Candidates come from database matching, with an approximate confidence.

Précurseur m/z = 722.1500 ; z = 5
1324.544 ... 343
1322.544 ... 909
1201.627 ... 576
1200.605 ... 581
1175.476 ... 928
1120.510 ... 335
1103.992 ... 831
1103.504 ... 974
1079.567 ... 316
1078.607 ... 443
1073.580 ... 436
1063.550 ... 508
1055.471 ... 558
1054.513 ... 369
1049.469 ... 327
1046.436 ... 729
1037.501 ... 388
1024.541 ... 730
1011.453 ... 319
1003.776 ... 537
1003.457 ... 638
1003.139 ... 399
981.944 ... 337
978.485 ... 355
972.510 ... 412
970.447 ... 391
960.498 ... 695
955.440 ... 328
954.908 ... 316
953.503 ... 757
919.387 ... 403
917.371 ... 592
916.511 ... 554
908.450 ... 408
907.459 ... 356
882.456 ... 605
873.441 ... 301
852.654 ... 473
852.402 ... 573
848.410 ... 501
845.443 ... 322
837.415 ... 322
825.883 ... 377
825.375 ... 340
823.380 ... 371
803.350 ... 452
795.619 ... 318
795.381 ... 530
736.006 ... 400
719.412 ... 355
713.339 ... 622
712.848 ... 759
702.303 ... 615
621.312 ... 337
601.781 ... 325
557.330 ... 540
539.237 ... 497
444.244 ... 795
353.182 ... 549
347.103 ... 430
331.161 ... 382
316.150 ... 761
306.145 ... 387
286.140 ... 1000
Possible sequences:
#1 TVDLGLTGNHGVVHPSLADSANKFEENTYC(+57.02)FGR as its M+1 isotope, probability 85%
#2 anything else, probability 15%
Elemental formula: C156H237N45O52S; Theoretical neutral mass: 3604.7005 Da; Bonds covered: 12 of 32; Source protein: Complex I assembly factor ACAD9, mitochondrial (ACAD9, Q9H845); Measured neutral mass: 3605.714 Da (M+1 peak)
Identified fragments:
* 286.140 = int DLG
* 316.150 = b3
* 539.237 = y4
* 702.303 = y5
* 736.006 = y19^3
* 803.350 = y6
* 919.387 = y15^2
* 954.908 = y16^2
* 1003.139 = y27^3
* 1011.453 = y17^2
* 1046.436 = y8
* 1103.504 = y19^2
* 1175.476 = y9
* 1322.544 = y10

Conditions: Material from Homo sapiens was analysed. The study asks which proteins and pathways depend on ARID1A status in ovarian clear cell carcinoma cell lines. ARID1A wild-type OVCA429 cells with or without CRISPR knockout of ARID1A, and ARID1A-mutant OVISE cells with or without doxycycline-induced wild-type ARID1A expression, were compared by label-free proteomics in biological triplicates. Recorded for this sample: strain: OVISE; material: cultured cells; genotype: ARID1A mutant with tet-inducible wild-type ARID1A; treatment: doxycycline (ARID1A induction); dose: 1 µg/ml; time: 96 h; medium: RPMI 1640 with 10% fetal calf serum. Cleavage enzyme: trypsin. Fragmentation: HCD.